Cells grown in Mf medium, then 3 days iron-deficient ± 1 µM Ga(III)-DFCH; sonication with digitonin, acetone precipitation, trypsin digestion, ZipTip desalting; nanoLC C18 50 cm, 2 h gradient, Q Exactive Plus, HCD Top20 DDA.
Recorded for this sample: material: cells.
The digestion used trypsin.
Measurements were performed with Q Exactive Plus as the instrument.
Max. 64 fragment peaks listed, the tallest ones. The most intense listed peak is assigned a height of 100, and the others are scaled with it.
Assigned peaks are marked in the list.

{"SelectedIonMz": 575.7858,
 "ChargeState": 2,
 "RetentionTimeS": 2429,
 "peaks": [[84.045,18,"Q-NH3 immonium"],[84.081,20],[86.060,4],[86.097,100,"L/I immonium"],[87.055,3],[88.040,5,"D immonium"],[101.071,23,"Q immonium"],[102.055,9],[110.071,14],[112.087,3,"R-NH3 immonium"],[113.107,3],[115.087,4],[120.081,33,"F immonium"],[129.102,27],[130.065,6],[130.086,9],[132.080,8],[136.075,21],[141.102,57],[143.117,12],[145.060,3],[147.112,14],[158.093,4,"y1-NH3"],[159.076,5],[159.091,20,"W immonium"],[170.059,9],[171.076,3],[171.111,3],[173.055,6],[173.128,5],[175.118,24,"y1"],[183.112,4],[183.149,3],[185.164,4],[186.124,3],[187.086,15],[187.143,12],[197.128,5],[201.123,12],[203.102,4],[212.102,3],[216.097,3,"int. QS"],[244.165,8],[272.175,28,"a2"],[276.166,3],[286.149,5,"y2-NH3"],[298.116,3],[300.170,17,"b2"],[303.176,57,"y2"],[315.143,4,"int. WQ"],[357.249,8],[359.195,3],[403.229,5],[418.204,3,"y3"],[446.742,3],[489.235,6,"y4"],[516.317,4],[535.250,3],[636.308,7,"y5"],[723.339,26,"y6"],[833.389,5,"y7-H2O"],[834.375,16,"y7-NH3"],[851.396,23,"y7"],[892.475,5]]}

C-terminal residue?
Arginine (R).

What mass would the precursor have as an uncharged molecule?
Applying (m/z − 1.00728) × 2 yields 1149.557 Da.

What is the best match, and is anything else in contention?
1. LWQSFADQR, secure